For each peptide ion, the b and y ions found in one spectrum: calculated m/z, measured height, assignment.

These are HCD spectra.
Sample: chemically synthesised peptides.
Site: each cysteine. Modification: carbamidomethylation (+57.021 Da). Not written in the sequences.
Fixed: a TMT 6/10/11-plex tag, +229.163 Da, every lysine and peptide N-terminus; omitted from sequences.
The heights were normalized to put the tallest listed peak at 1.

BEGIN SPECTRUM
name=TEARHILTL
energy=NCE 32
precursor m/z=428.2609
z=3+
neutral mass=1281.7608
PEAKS
132.102 Th / 0.230 "y1"
233.150 Th / 0.280 "y2"
344.203 Th / 0.100 "b4++"
412.732 Th / 0.740 "b5++"
460.260 Th / 0.080 "b2"
469.274 Th / 1.000 "b6++"
525.817 Th / 0.540 "b7++"
576.340 Th / 0.110 "b8++"
687.399 Th / 0.080 "b4"
END SPECTRUM

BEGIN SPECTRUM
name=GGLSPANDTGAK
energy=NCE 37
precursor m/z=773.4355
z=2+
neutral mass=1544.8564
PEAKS
287.192 Th / 0.160 "b1"
344.213 Th / 0.280 "b2"
376.276 Th / 0.560 "y1"
447.313 Th / 0.160 "y2"
457.297 Th / 0.620 "b3"
504.334 Th / 0.390 "y3"
544.329 Th / 0.860 "b4"
605.382 Th / 1.000 "y4"
712.419 Th / 0.170 "b6"
720.409 Th / 0.200 "y5"
826.462 Th / 0.130 "b7"
834.452 Th / 0.190 "y6"
941.489 Th / 0.770 "b8"
1002.542 Th / 0.780 "y8"
1089.574 Th / 0.290 "y9"
1099.558 Th / 0.100 "b10"
1170.595 Th / 0.150 "b11"
1259.679 Th / 0.090 "y11"
END SPECTRUM

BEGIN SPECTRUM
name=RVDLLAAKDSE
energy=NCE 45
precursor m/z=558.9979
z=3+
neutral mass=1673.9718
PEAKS
148.060 Th / 0.030 "y1"
193.639 Th / 0.100 "b1++"
235.092 Th / 0.010 "y2"
243.174 Th / 0.020 "b2++"
300.687 Th / 1.000 "b3++"
357.229 Th / 0.100 "b4++"
386.271 Th / 0.060 "b1"
413.771 Th / 0.070 "b5++"
449.290 Th / 0.050 "b6++"
484.808 Th / 0.030 "b7++"
600.367 Th / 0.150 "b3"
707.377 Th / 0.040 "y4"
713.451 Th / 0.060 "b4"
778.414 Th / 0.050 "y5"
826.535 Th / 0.030 "b5"
849.452 Th / 0.070 "y6"
897.572 Th / 0.040 "b6"
962.536 Th / 0.020 "y7"
968.609 Th / 0.020 "b7"
1075.620 Th / 0.010 "y8"
END SPECTRUM

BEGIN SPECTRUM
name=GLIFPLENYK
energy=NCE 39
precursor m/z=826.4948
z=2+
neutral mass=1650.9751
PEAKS
287.192 Th / 0.370 "b1"
376.276 Th / 0.290 "y1"
400.276 Th / 1.000 "b2"
496.784 Th / 0.030 "y6++"
513.360 Th / 0.920 "b3"
539.339 Th / 0.200 "y2"
570.319 Th / 0.010 "y7++"
653.382 Th / 0.260 "y3"
660.428 Th / 0.580 "b4"
757.481 Th / 0.030 "b5"
782.425 Th / 0.150 "y4"
870.565 Th / 0.060 "b6"
895.509 Th / 0.070 "y5"
992.561 Th / 0.550 "y6"
999.608 Th / 0.070 "b7"
1113.651 Th / 0.040 "b8"
1139.630 Th / 0.190 "y7"
1252.714 Th / 0.050 "y8"
1276.714 Th / 0.020 "b9"
END SPECTRUM

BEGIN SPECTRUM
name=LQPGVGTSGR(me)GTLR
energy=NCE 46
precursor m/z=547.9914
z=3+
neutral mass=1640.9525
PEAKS
175.119 Th / 0.520 "y1"
288.203 Th / 0.050 "y2"
343.254 Th / 0.710 "b1"
380.725 Th / 0.020 "y7++"
389.251 Th / 0.030 "y3"
431.249 Th / 0.010 "y8++"
446.272 Th / 0.140 "y4"
459.759 Th / 0.030 "y9++"
471.313 Th / 1.000 "b2"
509.294 Th / 0.020 "y10++"
537.804 Th / 0.030 "y11++"
568.366 Th / 0.020 "b3"
586.331 Th / 0.130 "y12++"
625.387 Th / 0.320 "b4"
650.360 Th / 0.020 "y13++"
724.456 Th / 0.040 "b5"
781.477 Th / 0.030 "b6"
918.512 Th / 0.020 "y9"
969.557 Th / 0.020 "b8"
1171.654 Th / 0.020 "y12"
END SPECTRUM

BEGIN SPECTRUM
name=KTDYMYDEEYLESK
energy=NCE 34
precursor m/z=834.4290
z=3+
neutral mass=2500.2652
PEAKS
294.218 Th / 0.020 "b1++"
344.742 Th / 0.020 "b2++"
376.276 Th / 0.210 "y1"
402.255 Th / 0.880 "b3++"
463.308 Th / 0.510 "y2"
483.787 Th / 0.190 "b4++"
549.307 Th / 0.370 "b5++"
587.428 Th / 0.040 "b1"
592.350 Th / 0.640 "y3"
630.839 Th / 0.180 "b6++"
688.352 Th / 0.940 "b7++"
705.434 Th / 0.460 "y4"
752.873 Th / 0.480 "b8++"
817.395 Th / 1.000 "b9++"
868.498 Th / 0.300 "y5"
898.926 Th / 0.310 "b10++"
955.468 Th / 0.080 "b11++"
966.566 Th / 0.030 "b4"
997.540 Th / 0.090 "y6"
1019.990 Th / 0.050 "b12++"
1097.607 Th / 0.060 "b5"
1126.583 Th / 0.100 "y7"
1241.610 Th / 0.040 "y8"
1260.670 Th / 0.020 "b6"
1375.697 Th / 0.030 "b7"
1404.673 Th / 0.030 "y9"
1633.782 Th / 0.020 "b9"
END SPECTRUM

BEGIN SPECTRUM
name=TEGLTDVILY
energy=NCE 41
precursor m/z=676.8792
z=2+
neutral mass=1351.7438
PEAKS
182.081 Th / 0.050 "y1"
295.165 Th / 0.040 "y2"
331.218 Th / 0.020 "b1"
460.260 Th / 0.050 "b2"
517.282 Th / 0.140 "b3"
630.366 Th / 0.140 "b4"
731.414 Th / 0.040 "b5"
846.441 Th / 1.000 "b6"
945.509 Th / 0.200 "b7"
1058.593 Th / 0.030 "b8"
END SPECTRUM

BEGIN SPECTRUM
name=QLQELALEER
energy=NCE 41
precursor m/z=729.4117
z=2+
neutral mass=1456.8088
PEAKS
175.119 Th / 1.000 "y1"
304.162 Th / 0.690 "y2"
358.229 Th / 0.910 "b1"
433.204 Th / 0.070 "y3"
471.313 Th / 0.390 "b2"
546.288 Th / 0.100 "y4"
599.371 Th / 0.410 "b3"
617.325 Th / 0.140 "y5"
728.414 Th / 1.000 "b4"
730.409 Th / 0.330 "y6"
841.498 Th / 0.390 "b5"
859.452 Th / 0.090 "y7"
912.535 Th / 0.340 "b6"
987.511 Th / 0.080 "y8"
1025.619 Th / 0.050 "b7"
1100.595 Th / 0.160 "y9"
1154.662 Th / 0.030 "b8"
END SPECTRUM

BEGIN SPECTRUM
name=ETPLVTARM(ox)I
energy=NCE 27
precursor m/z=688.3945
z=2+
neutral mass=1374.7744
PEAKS
279.137 Th / 0.200 "y2"
359.213 Th / 0.960 "b1"
460.260 Th / 0.980 "b2"
506.276 Th / 0.060 "y4"
549.329 Th / 1.000 "b8++"
607.323 Th / 0.170 "y5"
622.847 Th / 0.350 "b9++"
670.397 Th / 0.220 "b4"
706.392 Th / 0.080 "y6"
769.466 Th / 0.430 "b5"
870.513 Th / 0.140 "b6"
916.528 Th / 0.450 "y8"
941.551 Th / 0.100 "b7"
1017.576 Th / 0.210 "y9"
END SPECTRUM

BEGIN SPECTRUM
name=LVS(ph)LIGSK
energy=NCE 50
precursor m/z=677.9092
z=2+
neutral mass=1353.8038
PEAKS
343.254 Th / 1.000 "b1"
376.276 Th / 0.290 "y1"
442.323 Th / 0.280 "b2"
463.308 Th / 0.170 "y2"
520.329 Th / 0.450 "y3"
633.413 Th / 0.160 "y4"
746.497 Th / 0.030 "y5"
END SPECTRUM

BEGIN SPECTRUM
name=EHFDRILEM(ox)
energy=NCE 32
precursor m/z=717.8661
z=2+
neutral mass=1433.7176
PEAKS
166.053 Th / 0.154 "y1"
295.096 Th / 0.077 "y2"
359.213 Th / 0.385 "b1"
457.738 Th / 0.308 "b5++"
496.272 Th / 0.231 "b2"
514.280 Th / 0.115 "b6++"
538.763 Th / 0.038 "y8++"
570.822 Th / 0.308 "b7++"
635.343 Th / 1.000 "b8++"
643.340 Th / 0.308 "b3"
677.365 Th / 0.346 "y5"
758.367 Th / 0.615 "b4"
792.392 Th / 0.038 "y6"
939.460 Th / 0.077 "y7"
1076.519 Th / 0.154 "y8"
END SPECTRUM